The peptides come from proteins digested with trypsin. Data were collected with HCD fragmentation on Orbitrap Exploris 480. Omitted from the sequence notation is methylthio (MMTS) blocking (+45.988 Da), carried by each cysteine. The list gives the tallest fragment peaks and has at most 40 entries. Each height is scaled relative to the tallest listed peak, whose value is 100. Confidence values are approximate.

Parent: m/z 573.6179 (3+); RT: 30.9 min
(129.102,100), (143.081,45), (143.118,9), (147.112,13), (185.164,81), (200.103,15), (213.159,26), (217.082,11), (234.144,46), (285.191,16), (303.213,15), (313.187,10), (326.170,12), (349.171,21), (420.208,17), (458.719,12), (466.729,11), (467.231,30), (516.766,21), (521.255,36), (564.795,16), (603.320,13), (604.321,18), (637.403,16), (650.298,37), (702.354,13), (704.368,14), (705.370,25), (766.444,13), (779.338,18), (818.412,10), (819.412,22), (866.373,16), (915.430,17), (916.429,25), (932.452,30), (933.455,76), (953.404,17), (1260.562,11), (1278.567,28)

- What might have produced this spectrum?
  1. AAGIKPVESSEETADSK | 0.99

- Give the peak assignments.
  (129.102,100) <y1-H2O>, (143.081,45) <b2>, (143.118,9) <unknown>, (147.112,13) <y1>, (185.164,81) <unknown>, (200.103,15) <b3>, (213.159,26) <unknown>, (217.082,11) <unknown>, (234.144,46) <y2>, (285.191,16) <a4>, (303.213,15) <unknown>, (313.187,10) <b4>, (326.170,12) <PVE internal>, (349.171,21) <y3>, (420.208,17) <y4>, (458.719,12) <unknown>, (466.729,11) <unknown>, (467.231,30) <unknown>, (516.766,21) <unknown>, (521.255,36) <y5>, (564.795,16) <unknown>, (603.320,13) <unknown>, (604.321,18) <unknown>, (637.403,16) <b7>, (650.298,37) <y6>, (702.354,13) <unknown>, (704.368,14) <unknown>, (705.370,25) <unknown>, (766.444,13) <b8>, (779.338,18) <y7>, (818.412,10) <unknown>, (819.412,22) <unknown>, (866.373,16) <y8>, (915.430,17) <unknown>, (916.429,25) <unknown>, (932.452,30) <unknown>, (933.455,76) <unknown>, (953.404,17) <y9>, (1260.562,11) <y12-H2O>, (1278.567,28) <y12>

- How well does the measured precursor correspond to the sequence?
  That is an error of -3.0 ppm, since the calculated m/z is 573.6196.

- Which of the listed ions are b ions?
  b2, b3, b4, b7 and b8.

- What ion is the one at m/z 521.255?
  That's y5 at m/z 521.255, in other words the last 5 residues (TADSK), charge 1+.

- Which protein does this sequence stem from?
  Mechanosensitive ion channel protein (AXG93_4360s1230, A0A176W1G9), residues 655 to 671.